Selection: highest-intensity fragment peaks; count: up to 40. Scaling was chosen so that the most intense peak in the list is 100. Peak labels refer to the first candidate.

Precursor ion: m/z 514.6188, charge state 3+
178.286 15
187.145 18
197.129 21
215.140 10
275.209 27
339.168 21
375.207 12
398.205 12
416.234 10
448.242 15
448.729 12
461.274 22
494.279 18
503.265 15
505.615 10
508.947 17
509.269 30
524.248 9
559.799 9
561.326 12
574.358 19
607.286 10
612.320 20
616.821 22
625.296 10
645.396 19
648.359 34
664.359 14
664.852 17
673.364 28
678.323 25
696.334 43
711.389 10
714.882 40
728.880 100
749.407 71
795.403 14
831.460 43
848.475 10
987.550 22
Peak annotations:
275.209	y(2)
461.274	y(4)
574.358	y(5)
645.396	y(6)
831.460	y(8)
416.234	y(8)^2
987.550	y(10)
494.279	y(10)^2
559.799	y(11)^2
616.821	y(12)^2
673.364	y(13)^2
714.882	y(14)^2
197.129	b(2)
612.320	b(6)
711.389	b(7)
664.359	y(13)-H2O^2
664.852	y(13)-NH3^2
508.947	parent-NH3^3
Peptide call: IT(-18.01)LNMGVGEAIADKK
Match confidence: favoured

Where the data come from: The sample is from Escherichia coli. Sample details: fraction: peptide SEC fraction 10. The digestion used trypsin. Instrument and fragmentation method: Orbitrap Fusion Lumos, HCD.